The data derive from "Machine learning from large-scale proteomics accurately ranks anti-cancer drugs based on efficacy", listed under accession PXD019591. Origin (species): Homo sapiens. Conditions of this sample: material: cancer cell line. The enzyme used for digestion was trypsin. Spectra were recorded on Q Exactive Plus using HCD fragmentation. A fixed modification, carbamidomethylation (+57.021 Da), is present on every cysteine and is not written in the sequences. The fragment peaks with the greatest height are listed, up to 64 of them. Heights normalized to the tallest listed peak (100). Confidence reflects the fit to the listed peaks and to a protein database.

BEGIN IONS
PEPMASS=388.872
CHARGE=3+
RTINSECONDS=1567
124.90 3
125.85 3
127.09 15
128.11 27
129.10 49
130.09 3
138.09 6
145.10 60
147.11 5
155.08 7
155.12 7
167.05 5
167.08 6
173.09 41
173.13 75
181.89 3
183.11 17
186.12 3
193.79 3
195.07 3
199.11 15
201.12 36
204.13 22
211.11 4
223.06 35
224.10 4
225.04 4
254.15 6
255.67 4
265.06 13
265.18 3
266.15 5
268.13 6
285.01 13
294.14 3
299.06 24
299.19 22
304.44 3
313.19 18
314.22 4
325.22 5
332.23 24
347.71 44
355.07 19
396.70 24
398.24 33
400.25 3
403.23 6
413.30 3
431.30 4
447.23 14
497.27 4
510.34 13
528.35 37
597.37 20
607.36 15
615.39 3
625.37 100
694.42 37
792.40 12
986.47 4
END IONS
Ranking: {"ATVTPS[Phospho]PVKGK": 0.99}
PTMs: phosphorylation on S6
Monoisotopic mass: 1163.5951 Da
Intensity explained: 63%
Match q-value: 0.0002
Protein match: Nuclear ubiquitous casein and cyclin-dependent kinase substrate 1 (NUCKS1, Q9H1E3)
Protein's organism: Homo sapiens
Neutral mass: 1163.594 Da
Residues whose order the peaks leave open: A1-T2, P5-S6
Peak labels: y1+ 147.11, y2+ 204.13, y3+ 332.23, y4+ 431.30, y5+ 528.35, y7+ 792.40, y7++ 396.70, y8++ 447.23, b2+ 173.09, y1-H2O+ 129.10, y1-NH3+ 130.09, y2-H2O+ 186.12, y3-H2O+ 314.22, y6-H3PO4+ 597.37, y6-H3PO4++ 299.19, y7-H3PO4+ 694.42, y7-H3PO4++ 347.71, y8-H3PO4++ 398.24, b2-H2O+ 155.08, b3-H2O+ 254.15, a2+ 145.10, internal TV-CO 173.13, internal TV-H2O 183.11, internal TP 199.11, internal TV 201.12, internal PS[Phospho] 265.06, internal PVK 325.22